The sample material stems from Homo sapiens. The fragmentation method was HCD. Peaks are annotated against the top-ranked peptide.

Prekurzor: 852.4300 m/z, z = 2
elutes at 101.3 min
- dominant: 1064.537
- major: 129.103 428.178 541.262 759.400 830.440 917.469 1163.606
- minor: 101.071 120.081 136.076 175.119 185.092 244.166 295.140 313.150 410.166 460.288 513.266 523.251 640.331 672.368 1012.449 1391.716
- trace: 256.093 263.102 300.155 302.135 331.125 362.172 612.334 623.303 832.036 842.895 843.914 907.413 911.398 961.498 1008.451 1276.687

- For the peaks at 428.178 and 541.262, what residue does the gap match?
  Spacing 113.084 -> leucine or isoleucine (L/I), residue mass 113.084.

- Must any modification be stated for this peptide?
  The answer is no.

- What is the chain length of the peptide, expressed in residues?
  16 residues in total.

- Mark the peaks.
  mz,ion
175.119,y1
460.288,y4
672.368,y6
759.400,y7
830.440,y8
917.469,y9
1064.537,y10
1163.606,y11
1276.687,y12
1391.716,y13
185.092,b2
313.150,b3
428.178,b4
541.262,b5
640.331,b6
295.140,b3-18
410.166,b4-18
523.251,b5-18
623.303,b6-17
513.266,a5
612.334,a6
843.914,parent-17^2+
331.125,int SQD
101.071,Q immonium
120.081,F immonium

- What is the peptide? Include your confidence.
  PSQDLVFSASPDATIR - almost certain, 99%

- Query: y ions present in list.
  y1, y4, y6, y7, y8, y9, y10, y11, y12 and y13.

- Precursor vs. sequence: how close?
  The error is -4.2 ppm relative to the theoretical m/z of 852.4336.

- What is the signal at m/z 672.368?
  The peak at m/z 672.368 is y6: the last 6 residues (PDATIR), charge 1+.